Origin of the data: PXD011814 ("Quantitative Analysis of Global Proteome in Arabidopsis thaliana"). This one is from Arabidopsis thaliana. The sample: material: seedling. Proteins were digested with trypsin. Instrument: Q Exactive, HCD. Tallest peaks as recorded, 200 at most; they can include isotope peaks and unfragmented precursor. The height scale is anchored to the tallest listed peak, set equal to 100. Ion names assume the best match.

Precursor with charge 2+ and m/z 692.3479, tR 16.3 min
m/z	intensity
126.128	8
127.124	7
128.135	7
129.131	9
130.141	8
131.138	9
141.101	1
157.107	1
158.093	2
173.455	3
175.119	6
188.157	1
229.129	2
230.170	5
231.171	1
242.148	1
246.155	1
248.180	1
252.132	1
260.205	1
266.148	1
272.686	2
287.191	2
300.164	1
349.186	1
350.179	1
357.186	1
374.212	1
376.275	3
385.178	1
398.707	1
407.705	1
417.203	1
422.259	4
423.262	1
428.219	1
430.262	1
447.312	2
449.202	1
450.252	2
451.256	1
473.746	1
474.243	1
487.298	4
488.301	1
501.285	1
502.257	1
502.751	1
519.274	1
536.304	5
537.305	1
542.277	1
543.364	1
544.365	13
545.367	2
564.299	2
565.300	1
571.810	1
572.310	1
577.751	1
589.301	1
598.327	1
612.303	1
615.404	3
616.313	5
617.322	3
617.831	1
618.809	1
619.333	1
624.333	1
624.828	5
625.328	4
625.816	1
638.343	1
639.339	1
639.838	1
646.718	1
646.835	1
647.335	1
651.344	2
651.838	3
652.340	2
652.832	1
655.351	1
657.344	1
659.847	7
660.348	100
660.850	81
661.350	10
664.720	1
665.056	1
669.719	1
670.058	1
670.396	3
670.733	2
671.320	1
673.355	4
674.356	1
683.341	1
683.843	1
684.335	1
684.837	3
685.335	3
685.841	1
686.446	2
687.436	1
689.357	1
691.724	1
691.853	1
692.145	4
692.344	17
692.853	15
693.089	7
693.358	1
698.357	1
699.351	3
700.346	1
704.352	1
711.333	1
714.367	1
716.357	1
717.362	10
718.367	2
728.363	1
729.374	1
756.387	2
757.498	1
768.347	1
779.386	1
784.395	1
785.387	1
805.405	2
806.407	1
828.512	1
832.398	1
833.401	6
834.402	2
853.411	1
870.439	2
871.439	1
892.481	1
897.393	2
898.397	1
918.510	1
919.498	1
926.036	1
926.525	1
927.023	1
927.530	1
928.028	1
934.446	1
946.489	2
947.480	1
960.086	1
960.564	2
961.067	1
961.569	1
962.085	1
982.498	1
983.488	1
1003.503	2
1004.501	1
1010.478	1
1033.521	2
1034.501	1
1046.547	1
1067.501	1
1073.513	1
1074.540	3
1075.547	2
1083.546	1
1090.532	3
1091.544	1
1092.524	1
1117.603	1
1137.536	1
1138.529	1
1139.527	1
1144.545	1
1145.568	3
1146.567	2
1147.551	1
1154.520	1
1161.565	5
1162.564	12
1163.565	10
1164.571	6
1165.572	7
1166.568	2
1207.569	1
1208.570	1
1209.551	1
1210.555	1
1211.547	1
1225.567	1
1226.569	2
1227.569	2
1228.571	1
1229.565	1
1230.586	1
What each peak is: 175.119 = y1+ +R, 246.155 = y2+ +A, 374.212 = y4+ +GA, 487.298 = y5+ +L, 673.355 = y7+ +GE, 934.446 = y9+ +NM[+15.9949], 287.191 = b1+ +[+229.1629]-G, 450.252 = b2+ +Y, 564.299 = b3+ +N, 711.333 = b4+ +M[+15.9949], 768.347 = b5+ +G, 897.393 = b6+ +E, 1010.478 = b7+ +L, 1067.501 = b8+ +G, 1138.529 = b9+ +A, 157.107 = y1-H2O+, 158.093 = y1-NH3+, 229.129 = y2-NH3+, 300.164 = y3-NH3+, 357.186 = y4-NH3+, 598.327 = y6-H2O+, 655.351 = y7-H2O+, 870.439 = y9-CH4SO+, 647.335 = b4-CH4SO+, 704.352 = b5-CH4SO+, 833.401 = b6-CH4SO+, 1003.503 = b8-CH4SO+, 1074.540 = b9-CH4SO+, 422.259 = a2+, 536.304 = a3+, 660.348 = precursor-CH4SO++, 683.341 = precursor-H2O++, 683.843 = precursor-NH3++, 692.344 = precursor++, 230.170 = whole tag, 126.128 = reporter ion, 127.124 = reporter ion, 128.135 = reporter ion, 129.131 = reporter ion, 130.141 = reporter ion, 131.138 = reporter ion, 231.171 = whole tag iso1, 423.262 = a2+ iso1, 451.256 = b2+ iso1, 488.301 = y5+ iso1, 537.305 = a3+ iso1, 565.300 = b3+ iso1, 660.850 = precursor-CH4SO++ iso1, 661.350 = precursor-CH4SO++ iso2, 674.356 = y7+ iso1, 834.402 = b6-CH4SO+ iso1, 871.439 = y9-CH4SO+ iso1, 898.397 = b6+ iso1, 1004.501 = b8-CH4SO+ iso1, 1075.547 = b9-CH4SO+ iso1, 1139.527 = b9+ iso1
Peptide call: [+229.1629]-GYNM[+15.9949]GELGAAR
Chance of being right: 90%
Close rivals: n/a
Modified residues: a TMT 6/10/11-plex tag on the N-terminus and oxidation on M4; Neutral mass: 1382.681 Da; Order not shown by the fragments: none